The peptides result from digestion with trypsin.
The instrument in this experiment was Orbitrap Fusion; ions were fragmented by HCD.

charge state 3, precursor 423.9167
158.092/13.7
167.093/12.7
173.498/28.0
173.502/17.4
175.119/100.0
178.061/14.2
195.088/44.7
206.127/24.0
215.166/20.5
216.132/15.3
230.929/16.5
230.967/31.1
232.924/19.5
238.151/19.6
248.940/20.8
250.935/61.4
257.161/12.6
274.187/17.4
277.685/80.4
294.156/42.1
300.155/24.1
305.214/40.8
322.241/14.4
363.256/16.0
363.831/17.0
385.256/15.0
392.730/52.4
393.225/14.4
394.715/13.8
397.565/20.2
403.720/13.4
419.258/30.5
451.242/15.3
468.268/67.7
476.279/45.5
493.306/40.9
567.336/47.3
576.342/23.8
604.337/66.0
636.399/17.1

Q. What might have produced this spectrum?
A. [TMTpro]-NGQVVGHVR, probability 0.99

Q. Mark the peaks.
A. 175.119 -> y1 | 274.187 -> y2 | 206.127 -> y3 2+ | 468.268 -> y4 | 567.336 -> y5 | 419.258 -> b1 | 476.279 -> b2 | 604.337 -> b3 | 158.092 -> y1-NH3 | 257.161 -> y2-NH3 | 451.242 -> y4-NH3 | 576.342 -> a3 | 294.156 -> VGH internal | 393.225 -> VVGH internal | 305.214 -> tag ion

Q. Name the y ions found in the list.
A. y1, y2, y3, y4 and y5.